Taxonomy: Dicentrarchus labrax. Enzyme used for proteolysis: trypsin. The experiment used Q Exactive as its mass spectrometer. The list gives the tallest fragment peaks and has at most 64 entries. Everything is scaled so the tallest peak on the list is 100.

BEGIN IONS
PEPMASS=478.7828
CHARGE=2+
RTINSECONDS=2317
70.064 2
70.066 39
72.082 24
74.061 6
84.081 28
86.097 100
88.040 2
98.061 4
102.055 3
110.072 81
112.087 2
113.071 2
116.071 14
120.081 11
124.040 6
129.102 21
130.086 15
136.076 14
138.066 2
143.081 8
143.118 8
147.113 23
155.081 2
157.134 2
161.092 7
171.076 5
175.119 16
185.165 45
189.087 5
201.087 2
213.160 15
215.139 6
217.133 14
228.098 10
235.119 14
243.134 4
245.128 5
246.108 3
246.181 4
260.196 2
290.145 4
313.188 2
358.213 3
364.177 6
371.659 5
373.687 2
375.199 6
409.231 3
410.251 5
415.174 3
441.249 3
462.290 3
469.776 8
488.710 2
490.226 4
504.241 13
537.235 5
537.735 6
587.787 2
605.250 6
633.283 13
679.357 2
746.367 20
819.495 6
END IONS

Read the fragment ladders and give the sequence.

The precursor appears at m/z 478.7828 with charge 2+; its neutral mass is 955.551 Da.

Reading from the C-terminal end, the y series starts at water plus a proton (19.018):
y1 147.113: +128.095 = K
y2 260.196: +113.083 = L/I
y4 462.290: +202.094 = possibly A + M, or T + T
y 819.495: +357.205 = a stretch of undetermined residues
Intact peptide (MH+) less the final y ion: 137.06 = H

From these steps alone: H[gap 357.205][gap 202.094]LK. L = Leu or Ile.

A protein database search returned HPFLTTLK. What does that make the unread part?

357.205: PFL, 357.205 by calculation
202.094: TT, 202.095 by calculation
Total: 955.549 Da calculated, 955.551 Da from the precursor.

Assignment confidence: very strong
Peak annotations:
86.097,imm L/I
110.072,imm H
70.066,imm P
84.081,imm K-NH3
147.113,y1
129.102,y1-H2O
130.086,y1-NH3
235.119,b2
217.133,internal PF-CO
120.081,imm F
469.776,parent-H2O++
819.495,y7
74.061,imm T
364.177,b3-H2O
215.139,internal LT
245.128,internal PF
410.251,y7++
358.213,internal PFL
462.290,y4
260.196,y2
679.357,b6-H2O
Probably co-isolated: LVIEEAER (2+), giving y1 175.119, b2 213.160, y3 375.199, y4 504.241, y5 633.283, y6 746.367